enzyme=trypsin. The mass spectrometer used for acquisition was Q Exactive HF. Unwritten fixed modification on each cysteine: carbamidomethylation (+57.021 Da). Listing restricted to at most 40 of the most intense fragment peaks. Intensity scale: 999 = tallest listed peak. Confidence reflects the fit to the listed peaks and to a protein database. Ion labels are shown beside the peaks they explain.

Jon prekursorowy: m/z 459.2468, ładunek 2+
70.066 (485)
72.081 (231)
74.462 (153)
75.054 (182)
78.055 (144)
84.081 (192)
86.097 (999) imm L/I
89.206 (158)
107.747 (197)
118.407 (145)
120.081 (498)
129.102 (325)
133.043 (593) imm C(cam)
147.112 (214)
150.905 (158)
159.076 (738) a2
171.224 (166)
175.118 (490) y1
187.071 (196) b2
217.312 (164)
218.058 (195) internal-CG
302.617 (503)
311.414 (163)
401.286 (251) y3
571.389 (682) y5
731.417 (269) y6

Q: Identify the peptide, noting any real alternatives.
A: DACGLLLR
Match probability: 0.95

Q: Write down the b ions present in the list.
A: b2.